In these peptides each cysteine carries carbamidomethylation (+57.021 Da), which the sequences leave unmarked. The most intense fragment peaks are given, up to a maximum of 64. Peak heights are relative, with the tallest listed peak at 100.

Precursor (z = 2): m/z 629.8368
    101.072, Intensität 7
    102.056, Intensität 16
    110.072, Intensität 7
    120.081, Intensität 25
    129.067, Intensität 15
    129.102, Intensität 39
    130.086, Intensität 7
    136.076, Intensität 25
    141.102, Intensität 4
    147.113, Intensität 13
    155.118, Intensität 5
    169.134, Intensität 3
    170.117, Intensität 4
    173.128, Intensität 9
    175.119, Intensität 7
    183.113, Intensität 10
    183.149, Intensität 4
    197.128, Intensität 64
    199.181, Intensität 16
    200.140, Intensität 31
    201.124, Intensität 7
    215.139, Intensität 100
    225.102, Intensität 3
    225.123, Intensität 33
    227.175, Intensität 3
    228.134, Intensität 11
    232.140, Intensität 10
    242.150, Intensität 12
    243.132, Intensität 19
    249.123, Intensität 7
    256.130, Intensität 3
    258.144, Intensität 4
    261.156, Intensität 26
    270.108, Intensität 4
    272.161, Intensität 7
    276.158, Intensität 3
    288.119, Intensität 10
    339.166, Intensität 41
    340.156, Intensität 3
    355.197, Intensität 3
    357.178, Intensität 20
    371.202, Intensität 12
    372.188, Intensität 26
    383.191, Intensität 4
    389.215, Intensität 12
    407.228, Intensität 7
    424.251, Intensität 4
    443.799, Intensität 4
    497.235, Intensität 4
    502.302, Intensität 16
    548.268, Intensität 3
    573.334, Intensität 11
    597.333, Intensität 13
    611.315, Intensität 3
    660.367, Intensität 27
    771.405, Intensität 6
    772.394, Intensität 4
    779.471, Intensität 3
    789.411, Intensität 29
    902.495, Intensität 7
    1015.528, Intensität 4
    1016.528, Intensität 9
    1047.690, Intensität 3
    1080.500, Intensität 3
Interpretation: EINIESALQNK - confident
Molecular formula: C53H91N15O20
Calculated mass: 1257.6565 Da
Matched intensity: 63%
Backbone bonds with an ion: 9 of 10
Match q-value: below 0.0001
Neutral mass: 1257.659 Da
Order not fixed by the main ion series: E1-I2
Matched peaks: 101.07 = imm(Q); 102.06 = a1; 129.10 = y1-H2O; 130.09 = y1-NH3; 147.11 = y1; 200.14 = int(IN-CO); 215.14 = a2; 225.12 = b2-H2O; 228.13 = int(IN); 242.15 = int(LQ); 243.13 = b2; 261.16 = y2; 270.11 = int(ESA-H2O); 272.16 = int(SAL); 288.12 = int(ESA); 339.17 = b3-H2O; 357.18 = b3; 371.20 = y3-H2O; 372.19 = y3-NH3; 389.22 = y3; 502.30 = y4; 573.33 = y5; 660.37 = y6; 771.41 = y7-H2O; 789.41 = y7; 902.50 = y8

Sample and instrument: Conditions of this sample: material: cell pellet. The digest was prepared with trypsin. What were the spectra measured on? Q Exactive.